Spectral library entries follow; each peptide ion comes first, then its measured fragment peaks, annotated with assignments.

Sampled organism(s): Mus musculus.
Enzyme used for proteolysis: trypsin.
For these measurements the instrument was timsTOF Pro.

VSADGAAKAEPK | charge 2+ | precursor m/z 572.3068
244.0936;0.065 <internal ADG>
244.1556;0.053
244.1663;0.182 <y2>
266.1617;0.018
274.1039;0.033 <internal SAD>
276.1103;0.019
355.1928;0.027 <y3-H2O>
373.1672;0.069 <b4>
386.1672;0.046
443.7340;0.061 <y9++>
444.2457;0.106 <y4>
481.2522;0.026
522.7674;0.256 <y11++>
528.2803;0.093
540.7954;0.018
555.2882;0.018
563.2994;0.040 <parent-H2O++>
643.3060;0.127
643.3777;0.220 <y6>
714.3229;0.032
714.3439;0.064
715.4229;0.024
716.3515;0.019
753.3885;0.026 <b9-H2O>
771.4069;0.060 <b9>
771.4377;0.307 <y8>
783.3417;0.020
801.3746;0.090
886.4296;0.041
886.4664;0.201 <y9>
886.4898;0.024
900.4388;0.243 <b10>
939.5015;0.036 <y10-H2O>
957.5011;0.186 <y10>
957.5049;0.226
1026.5265;0.203 <y11-H2O>
1044.5266;0.139 <y11>
1045.5328;0.339
1125.5983;0.082
1143.6025;1.000 <parent>
Assignment confidence: almost certain